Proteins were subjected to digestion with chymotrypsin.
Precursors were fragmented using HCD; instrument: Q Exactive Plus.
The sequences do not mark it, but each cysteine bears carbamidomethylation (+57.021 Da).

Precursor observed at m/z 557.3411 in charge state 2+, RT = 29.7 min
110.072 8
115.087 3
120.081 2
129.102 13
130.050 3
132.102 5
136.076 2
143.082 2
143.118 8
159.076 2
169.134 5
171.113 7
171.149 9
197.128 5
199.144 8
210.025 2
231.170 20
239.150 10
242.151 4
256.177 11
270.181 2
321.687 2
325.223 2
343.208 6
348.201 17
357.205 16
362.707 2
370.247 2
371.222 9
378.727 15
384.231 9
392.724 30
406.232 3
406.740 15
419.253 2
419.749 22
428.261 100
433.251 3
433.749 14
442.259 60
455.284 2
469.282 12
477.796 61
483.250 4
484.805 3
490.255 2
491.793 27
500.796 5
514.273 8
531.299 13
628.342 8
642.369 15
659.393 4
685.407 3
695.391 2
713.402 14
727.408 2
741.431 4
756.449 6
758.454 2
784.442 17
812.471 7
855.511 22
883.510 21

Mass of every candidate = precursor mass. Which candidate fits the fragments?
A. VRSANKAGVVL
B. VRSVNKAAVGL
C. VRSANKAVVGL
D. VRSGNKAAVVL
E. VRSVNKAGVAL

Answer: D
Matched fragment ions of the b and y series: 10 for A, 4 for B, 5 for C, 14 for D and 6 for E.

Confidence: very high, 99%
Peaks accounted for: 132.102 = y1; 231.170 = y2; 256.177 = b2; 343.208 = b3; 514.273 = b5; 642.369 = b6; 321.687 = b6²⁺; 713.402 = b7; 357.205 = b7²⁺; 784.442 = b8; 392.724 = b8²⁺; 883.510 = b9; 442.259 = b9²⁺; 491.793 = b10²⁺; 239.150 = b2-NH3; 695.391 = b7-H2O; 348.201 = b7-H2O²⁺; 433.251 = b9-H2O²⁺; 433.749 = b9-NH3²⁺; 685.407 = a7; 756.449 = a8; 855.511 = a9; 115.087 = int. AA-CO; 143.082 = int. AA; 143.118 = int. AV-CO; 171.113 = int. AV; 171.149 = int. VV-CO; 199.144 = int. VV; 242.151 = int. AAV; 270.181 = int. AVV; 370.247 = int. KAAV